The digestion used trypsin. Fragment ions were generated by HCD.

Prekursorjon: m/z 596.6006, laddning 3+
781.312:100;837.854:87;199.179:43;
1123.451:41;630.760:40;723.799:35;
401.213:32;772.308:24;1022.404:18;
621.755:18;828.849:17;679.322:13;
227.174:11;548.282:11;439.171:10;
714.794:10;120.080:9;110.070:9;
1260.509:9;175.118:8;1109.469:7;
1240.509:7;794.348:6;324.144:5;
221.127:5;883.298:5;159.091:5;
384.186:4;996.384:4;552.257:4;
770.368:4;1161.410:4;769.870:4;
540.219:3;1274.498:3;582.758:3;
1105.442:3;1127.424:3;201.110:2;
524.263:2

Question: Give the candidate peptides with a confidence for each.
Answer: ILDWHTC(+125.05)DMFPER
Probability correct: 0.99

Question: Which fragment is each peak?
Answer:
y11 2+	781.312
y12 2+	837.854
a2	199.179
y8	1123.451
y9 2+	630.760
y10 2+	723.799
y3	401.213
y11-H2O 2+	772.308
y7	1022.404
y9-H2O 2+	621.755
y12-H2O 2+	828.849
y5	679.322
b2	227.174
y4	548.282
internal-DWH	439.171
y10-H2O 2+	714.794
immonium F	120.080
immonium H	110.070
y9	1260.509
y1	175.118
b8	1109.469
b9	1240.509
y6	794.348
internal-WH	324.144
immonium W	159.091
y3-NH3	384.186
internal-LDWH	552.257
internal-DWHT	540.219
y8-H2O	1105.442
y3 2+	201.110

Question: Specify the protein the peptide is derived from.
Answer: Adenylate kinase isoenzyme 6 homolog (Rt10032_c01g0207, A0A511K770, Rhodotorula toruloides), residues 87 to 99; it is shared, with other genes numbering 2.

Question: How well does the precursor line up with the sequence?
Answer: The expected m/z is 596.6008, making the error -0.4 ppm.